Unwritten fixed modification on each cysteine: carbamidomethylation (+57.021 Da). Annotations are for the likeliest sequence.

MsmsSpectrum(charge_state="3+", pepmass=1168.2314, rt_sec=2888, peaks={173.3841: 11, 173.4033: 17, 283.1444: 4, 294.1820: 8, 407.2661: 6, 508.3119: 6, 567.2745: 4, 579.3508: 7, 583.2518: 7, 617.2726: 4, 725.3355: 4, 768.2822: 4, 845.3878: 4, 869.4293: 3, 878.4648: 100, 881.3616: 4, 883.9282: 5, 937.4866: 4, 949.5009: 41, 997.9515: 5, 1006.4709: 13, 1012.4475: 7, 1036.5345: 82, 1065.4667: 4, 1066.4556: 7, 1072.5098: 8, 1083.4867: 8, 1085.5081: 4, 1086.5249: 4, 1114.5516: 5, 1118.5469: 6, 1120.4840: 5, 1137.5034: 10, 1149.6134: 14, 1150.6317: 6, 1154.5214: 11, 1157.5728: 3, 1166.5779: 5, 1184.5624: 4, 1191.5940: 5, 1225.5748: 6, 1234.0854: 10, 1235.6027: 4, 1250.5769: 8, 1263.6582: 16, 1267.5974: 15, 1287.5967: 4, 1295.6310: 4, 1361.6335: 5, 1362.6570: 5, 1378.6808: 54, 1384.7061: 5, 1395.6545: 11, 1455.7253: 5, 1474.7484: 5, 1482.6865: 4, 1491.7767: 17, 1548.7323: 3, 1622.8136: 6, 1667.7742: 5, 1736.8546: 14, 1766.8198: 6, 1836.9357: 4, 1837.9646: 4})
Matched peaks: 294.1820 = y2 +FK, 407.2661 = y3 +L, 508.3119 = y4 +T, 579.3508 = y5 +A, 878.4648 = y8 +PSD, 949.5009 = y9 +A, 1036.5345 = y10 +S, 1149.6134 = y11 +L, 1263.6582 = y12 +N, 1378.6808 = y13 +D, 1491.7767 = y14 +I, 1622.8136 = y15 +M, 1736.8546 = y16 +N, 1118.5469 = y21(2+), 583.2518 = b5, 1012.4475 = b9, 1083.4867 = b10 +A, 1154.5214 = b11 +A, 1267.5974 = b12 +L, 1395.6545 = b13 +Q, 1482.6865 = b14 +S, 1667.7742 = b16 +GQ, 1766.8198 = b17 +V, 1474.7484 = y14-17, 1166.5779 = y22-17(2+), 768.2822 = b7-17, 881.3616 = b8-17, 1065.4667 = b10-18, 1066.4556 = b10-17, 1250.5769 = b12-17, 283.1444 = a2
Top hit: YFSNAN(+0.98)SLNAALQSGQVNMIDNLSAPSDATLFK
ID confidence: 80%
Other contenders: YFSNANSLN(+0.98)AALQSGQVNMIDNLSAPSDATLFK, 10%; YFSN(+0.98)ANSLNAALQSGQVNMIDNLSAPSDATLFK, 5%
Protein: Heme-binding protein A (hbpA, A0A0D8FTQ9) | Residues: 234-266 | Measured neutral mass: 3501.672 Da

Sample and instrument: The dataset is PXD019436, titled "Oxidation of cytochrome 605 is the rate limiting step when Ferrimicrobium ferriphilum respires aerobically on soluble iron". The biological source of the sample is Ferrimicrobium acidiphilum DSM 19497. Enzyme used for proteolysis: trypsin. Note that the data were acquired on Orbitrap Fusion with HCD fragmentation.